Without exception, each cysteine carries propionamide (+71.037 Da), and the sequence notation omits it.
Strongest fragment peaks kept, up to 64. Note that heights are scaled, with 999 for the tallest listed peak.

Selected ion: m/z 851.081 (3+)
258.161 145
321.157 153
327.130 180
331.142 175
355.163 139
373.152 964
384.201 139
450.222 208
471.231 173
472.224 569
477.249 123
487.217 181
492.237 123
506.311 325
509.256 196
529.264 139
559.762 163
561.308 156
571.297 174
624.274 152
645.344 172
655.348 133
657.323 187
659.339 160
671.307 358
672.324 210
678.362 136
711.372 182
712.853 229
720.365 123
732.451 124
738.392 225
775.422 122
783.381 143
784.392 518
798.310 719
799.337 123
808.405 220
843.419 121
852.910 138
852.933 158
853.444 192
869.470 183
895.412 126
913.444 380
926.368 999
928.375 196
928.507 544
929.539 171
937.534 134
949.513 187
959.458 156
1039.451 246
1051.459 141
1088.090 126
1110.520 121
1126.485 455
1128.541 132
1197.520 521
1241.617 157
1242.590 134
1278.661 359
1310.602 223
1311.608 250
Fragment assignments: 450.222 is y4, 624.274 is y5 +C, 798.310 is y6 +C, 926.368 is y7 +Q, 1039.451 is y8 +L, 1126.485 is y9 +S, 1197.520 is y10 +A, 1310.602 is y11 +L, 373.152 is b3 +DAW, 472.224 is b4 +V, 671.307 is b6 +QA, 784.392 is b7 +I, 913.444 is b8 +E, 1128.541 is b10 +SQ, 1241.617 is b11 +I, 1110.520 is b10-H2O, 1311.608 is y11 13C
Rank 1: DAWVQAIESQILASLQCCESSK
How sure: 0.99
Could also be: nothing close
Modified residues: only the fixed ones; Formula: C108H175N29O38S2; Calculated mass: 2550.2094 Da; Taxon: Homo sapiens; Residues the ladder does not order: D1-W3, Q5-A6, S9-Q10, E19-K22

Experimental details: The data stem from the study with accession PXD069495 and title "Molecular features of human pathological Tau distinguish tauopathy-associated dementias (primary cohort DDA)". The biological material was derived from Homo sapiens. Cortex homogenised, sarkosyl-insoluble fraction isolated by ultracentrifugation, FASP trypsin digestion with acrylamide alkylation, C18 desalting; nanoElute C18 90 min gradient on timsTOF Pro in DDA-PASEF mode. The sample: material: cerebral cortex; clinical group: chronic traumatic encephalopathy; extract: sarkosyl-insoluble fraction. Proteolytic enzyme: trypsin. MS instrument: timsTOF Pro.